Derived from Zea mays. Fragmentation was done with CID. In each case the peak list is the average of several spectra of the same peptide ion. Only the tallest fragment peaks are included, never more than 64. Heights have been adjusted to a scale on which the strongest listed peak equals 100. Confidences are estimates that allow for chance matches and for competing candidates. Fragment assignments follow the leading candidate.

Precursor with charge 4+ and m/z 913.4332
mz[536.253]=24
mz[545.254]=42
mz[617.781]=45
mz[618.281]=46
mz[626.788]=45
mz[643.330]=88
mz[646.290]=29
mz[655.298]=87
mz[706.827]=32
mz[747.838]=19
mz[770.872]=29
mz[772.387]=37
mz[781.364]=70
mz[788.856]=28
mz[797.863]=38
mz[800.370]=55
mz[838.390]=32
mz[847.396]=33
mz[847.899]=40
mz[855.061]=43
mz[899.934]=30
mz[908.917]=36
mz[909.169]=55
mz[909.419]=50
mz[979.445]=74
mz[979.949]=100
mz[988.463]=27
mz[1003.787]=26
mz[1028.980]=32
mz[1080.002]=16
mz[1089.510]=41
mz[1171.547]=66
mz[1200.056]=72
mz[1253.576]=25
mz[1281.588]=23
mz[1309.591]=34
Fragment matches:
b10-H2O++	536.253
b10++	545.254
b11-H2O++	617.781
b11-H2O++ M+1	618.281
b11++	626.788
y5	643.330
b12-H2O++	646.290
b12++	655.298
y11++	706.827
y12++	770.872
b7	772.387
y19+++	781.364
b15-H2O++	788.856
b15++	797.863
y20+++	800.370
b16-H2O++	838.390
b16++	847.396
b16++ M+1	847.899
precursor-H2O++++	908.917
precursor-NH3++++	909.169
precursor-NH3++++ M+1	909.419
y15++	979.445
y15++ M+1	979.949
b9	988.463
y16++	1028.980
b10	1089.510
y19++	1171.547
y20++	1200.056
y21++	1281.588
b12	1309.591
Sequence: VTHTYGLSETYGPSTVC[Carbamidomethyl]AWKPEWDELPLEER
How sure: 90%
Chemical formula: C164H240N40O53S; Explained intensity: 90%; Order taken from the database: V1-L7, S8-E9, P13-T15, C17-W19, P21-L26, P27-R31